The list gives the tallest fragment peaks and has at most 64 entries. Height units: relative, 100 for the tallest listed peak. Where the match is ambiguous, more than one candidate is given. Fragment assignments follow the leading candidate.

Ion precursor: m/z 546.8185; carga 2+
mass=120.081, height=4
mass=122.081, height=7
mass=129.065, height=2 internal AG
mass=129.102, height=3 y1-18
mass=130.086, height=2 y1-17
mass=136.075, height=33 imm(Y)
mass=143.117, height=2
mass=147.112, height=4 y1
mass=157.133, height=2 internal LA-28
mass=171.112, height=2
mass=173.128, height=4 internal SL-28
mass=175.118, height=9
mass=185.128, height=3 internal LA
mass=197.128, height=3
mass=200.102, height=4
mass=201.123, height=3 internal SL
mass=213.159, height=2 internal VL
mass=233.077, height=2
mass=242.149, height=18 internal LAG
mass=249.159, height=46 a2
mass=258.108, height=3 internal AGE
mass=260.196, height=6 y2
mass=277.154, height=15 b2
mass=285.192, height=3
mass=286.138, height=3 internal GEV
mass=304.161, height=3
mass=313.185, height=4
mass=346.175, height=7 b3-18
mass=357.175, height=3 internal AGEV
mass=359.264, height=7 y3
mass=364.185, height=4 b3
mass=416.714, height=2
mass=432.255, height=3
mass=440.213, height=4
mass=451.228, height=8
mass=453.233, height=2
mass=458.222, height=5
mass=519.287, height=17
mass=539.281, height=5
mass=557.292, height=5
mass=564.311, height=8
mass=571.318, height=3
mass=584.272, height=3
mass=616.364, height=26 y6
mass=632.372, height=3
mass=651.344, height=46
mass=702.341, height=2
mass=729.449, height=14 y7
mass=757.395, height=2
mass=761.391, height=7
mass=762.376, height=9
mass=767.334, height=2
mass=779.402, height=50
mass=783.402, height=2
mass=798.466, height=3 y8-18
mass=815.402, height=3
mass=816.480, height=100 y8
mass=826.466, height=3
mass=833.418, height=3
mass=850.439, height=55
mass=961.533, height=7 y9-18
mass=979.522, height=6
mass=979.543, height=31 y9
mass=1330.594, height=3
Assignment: IYSLAGEVLK
Estimated confidence: 0.99
Mods: none | Monoisotopic mass: 1091.6227 Da | Cleavages seen: 7 of 9 | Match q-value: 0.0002

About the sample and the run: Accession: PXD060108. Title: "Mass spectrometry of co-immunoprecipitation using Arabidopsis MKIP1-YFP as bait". The sample analysed here came from Arabidopsis thaliana. Sample conditions: strain: Col-0; extract: anti-YFP co-immunoprecipitate. The proteins had been digested by trypsin. The instrument used was Q Exactive. Where isotope peaks gave a fragment's charge, it was converted to its singly charged m/z.